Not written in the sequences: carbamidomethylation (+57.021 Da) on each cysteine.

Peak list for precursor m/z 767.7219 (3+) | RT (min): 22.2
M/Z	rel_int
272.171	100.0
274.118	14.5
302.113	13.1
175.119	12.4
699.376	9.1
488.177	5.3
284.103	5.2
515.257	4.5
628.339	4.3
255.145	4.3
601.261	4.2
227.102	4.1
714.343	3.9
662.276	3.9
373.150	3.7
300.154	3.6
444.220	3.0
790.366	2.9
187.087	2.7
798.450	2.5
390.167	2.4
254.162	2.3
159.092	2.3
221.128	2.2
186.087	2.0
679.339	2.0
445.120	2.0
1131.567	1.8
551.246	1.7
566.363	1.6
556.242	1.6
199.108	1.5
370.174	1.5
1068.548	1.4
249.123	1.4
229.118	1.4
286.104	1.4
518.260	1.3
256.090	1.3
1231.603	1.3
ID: DWADLLKPEYSGQVALAGDPR
Confidence: 99%
Modified residues: none
Error: +0.1 ppm
Backbone bonds with an ion: 13 of 20
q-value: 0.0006
Observed mass: 2300.144 Da
Order not fixed by the main ion series: D1-W2, K7-Y10, S11-Q13, G18-D19
Explained peaks:
159.092: imm W
175.119: y1+
186.087: internal GQ
199.108: internal PE-CO
227.102: internal PE
229.118: internal DL
254.162: y2-H2O+
255.145: y2-NH3+
272.171: y2+
274.118: a2+
284.103: b2-H2O+
300.154: internal ADL
302.113: b2+
370.174: y3-NH3+
373.150: b3+
390.167: internal PEY
444.220: y4+
488.177: b4+
515.257: y5+
518.260: internal KPEY
601.261: b5+
628.339: y6+
662.276: internal PEYSGQ
699.376: y7+
714.343: b6+
798.450: y8+
1231.603: b10+

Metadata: For digestion, trypsin was used. Fragmentation was carried out by HCD, with Q Exactive as the instrument.